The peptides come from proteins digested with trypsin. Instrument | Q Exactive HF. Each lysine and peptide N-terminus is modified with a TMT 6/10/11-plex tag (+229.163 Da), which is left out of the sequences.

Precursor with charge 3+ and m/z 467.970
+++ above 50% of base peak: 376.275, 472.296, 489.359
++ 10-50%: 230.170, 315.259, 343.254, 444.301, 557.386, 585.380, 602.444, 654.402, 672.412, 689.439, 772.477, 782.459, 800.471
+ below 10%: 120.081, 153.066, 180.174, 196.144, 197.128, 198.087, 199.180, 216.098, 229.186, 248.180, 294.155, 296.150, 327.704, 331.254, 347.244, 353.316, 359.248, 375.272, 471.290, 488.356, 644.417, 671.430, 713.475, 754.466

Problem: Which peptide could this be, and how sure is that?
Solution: LELSQLLK
Probability correct: 0.99

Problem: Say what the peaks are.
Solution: internal SQ-H2O = 198.087, internal SQ = 216.098, whole tag = 230.170, a1 = 315.259, b1 = 343.254, y1-NH3 = 359.248, y1 = 376.275, a2 = 444.301, b2 = 472.296, y2 = 489.359, a3 = 557.386, b3 = 585.380, y3 = 602.444, a4 = 644.417, b4-H2O = 654.402, b4 = 672.412, y4-NH3 = 713.475, a5 = 772.477, b5-H2O = 782.459, b5 = 800.471